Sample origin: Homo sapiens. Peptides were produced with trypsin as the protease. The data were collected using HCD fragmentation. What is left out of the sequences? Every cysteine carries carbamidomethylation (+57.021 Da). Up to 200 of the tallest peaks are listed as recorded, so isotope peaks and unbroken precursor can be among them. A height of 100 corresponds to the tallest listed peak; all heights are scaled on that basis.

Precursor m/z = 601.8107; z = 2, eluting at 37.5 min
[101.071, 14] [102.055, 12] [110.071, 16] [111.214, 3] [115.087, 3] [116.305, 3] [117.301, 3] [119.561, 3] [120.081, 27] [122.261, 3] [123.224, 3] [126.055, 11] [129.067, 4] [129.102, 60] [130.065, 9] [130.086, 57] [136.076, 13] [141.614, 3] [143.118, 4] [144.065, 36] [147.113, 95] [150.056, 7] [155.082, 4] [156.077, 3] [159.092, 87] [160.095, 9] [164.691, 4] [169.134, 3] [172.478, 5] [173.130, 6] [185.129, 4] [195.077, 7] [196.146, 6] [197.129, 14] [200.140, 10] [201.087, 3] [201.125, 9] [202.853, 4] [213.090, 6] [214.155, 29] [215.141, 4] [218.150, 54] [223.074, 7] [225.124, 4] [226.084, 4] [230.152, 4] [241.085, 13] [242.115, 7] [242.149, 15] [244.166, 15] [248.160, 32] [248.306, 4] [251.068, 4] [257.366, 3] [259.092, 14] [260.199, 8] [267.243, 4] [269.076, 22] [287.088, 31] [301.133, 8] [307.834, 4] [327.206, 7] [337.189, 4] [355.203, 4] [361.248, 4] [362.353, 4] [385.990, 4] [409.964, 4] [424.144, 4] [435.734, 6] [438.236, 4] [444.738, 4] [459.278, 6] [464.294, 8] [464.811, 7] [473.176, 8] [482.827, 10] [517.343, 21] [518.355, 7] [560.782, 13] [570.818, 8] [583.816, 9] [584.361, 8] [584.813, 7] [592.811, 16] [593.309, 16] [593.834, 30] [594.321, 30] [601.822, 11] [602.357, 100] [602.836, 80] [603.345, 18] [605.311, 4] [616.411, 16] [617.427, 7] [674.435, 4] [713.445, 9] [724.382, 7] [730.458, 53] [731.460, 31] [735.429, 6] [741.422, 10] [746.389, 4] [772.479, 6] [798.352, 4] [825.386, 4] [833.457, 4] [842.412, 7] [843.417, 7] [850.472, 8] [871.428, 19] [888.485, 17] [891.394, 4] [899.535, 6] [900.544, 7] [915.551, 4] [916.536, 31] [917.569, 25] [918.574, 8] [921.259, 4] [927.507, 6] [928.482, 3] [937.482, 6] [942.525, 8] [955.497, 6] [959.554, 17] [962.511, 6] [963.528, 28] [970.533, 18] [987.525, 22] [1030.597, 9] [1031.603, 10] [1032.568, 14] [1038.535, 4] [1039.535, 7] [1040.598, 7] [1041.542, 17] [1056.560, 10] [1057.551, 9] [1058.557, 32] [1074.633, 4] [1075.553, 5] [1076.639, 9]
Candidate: (ac)-EDWNVRITK
Chance of being right: 0.99
Modifications: acetylation on the N-terminus | Elemental formula: C53H83N15O17 | Calculated mass: 1201.6091 Da | Bond coverage: 7 of 8 | Source protein: General transcription factor II-I (GTF2I, P78347) | Organism: Homo sapiens | Observed mass: 1201.607 Da | Order not shown by the fragments: E1-D2
Ion assignments: 102.055 is Imm-E, 129.102 is y(1)-18, 130.086 is y(1)-17, 144.065 is a(1), 147.113 is y(1), 159.092 is Imm-W, 160.095 is Imm-W M+1, 230.152 is y(2)-18, 248.160 is y(2), 259.092 is a(2), 269.076 is b(2)-18, 287.088 is b(2), 361.248 is y(3), 517.343 is y(4), 592.811 is prec-18^2, 593.309 is prec-18^2 M+1, 616.411 is y(5), 730.458 is y(6), 731.460 is y(6) M+1, 916.536 is y(7)